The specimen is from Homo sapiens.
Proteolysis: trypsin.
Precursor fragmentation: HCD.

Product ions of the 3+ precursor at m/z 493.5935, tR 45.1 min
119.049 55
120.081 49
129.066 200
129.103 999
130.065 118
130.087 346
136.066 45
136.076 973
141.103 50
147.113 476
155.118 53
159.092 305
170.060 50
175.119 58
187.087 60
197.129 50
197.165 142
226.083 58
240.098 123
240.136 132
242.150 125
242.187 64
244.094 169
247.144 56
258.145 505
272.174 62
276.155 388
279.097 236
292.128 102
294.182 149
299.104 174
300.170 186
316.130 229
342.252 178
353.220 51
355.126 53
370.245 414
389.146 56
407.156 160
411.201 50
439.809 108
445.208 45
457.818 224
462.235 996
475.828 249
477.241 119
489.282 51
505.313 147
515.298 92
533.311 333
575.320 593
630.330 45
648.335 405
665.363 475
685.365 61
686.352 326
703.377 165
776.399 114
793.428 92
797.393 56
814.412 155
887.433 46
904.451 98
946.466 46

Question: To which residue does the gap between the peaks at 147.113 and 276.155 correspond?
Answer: Gap of 129.042 observed, consistent with residue mass 129.043 for glutamate (E).

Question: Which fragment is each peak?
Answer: y1 +K = 147.11; y2 +E = 276.16; y3 +W = 462.24; y4 +I = 575.32; y5 +Q = 703.38; y7 +DQ = 946.47; b2 +KI = 242.19; b4 +GA = 370.25; b5 +Y = 533.31; b6 +D = 648.34; b7 +Q = 776.40; b8 +Q = 904.45; y1-H2O = 129.10; y1-NH3 = 130.09; y2-H2O = 258.15; y3-NH3 = 445.21; y5-H2O = 685.37; y5-NH3 = 686.35; y6-NH3 = 814.41; b3-H2O^2 = 141.10; b4-NH3 = 353.22; b5-H2O = 515.30; b6-H2O = 630.33; b8-NH3 = 887.43; a4 = 342.25; a5 = 505.31; int. GA = 129.07; int. QI = 242.15; int. DQ = 244.09; int. IW-CO = 272.17; int. YD = 279.10; int. GAY = 292.13; int. IW = 300.17; int. WE = 316.13; int. YDQ = 407.16; imm Y = 136.08; imm W = 159.09

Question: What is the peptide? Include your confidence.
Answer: KIGAYDQQIWEK [0.99]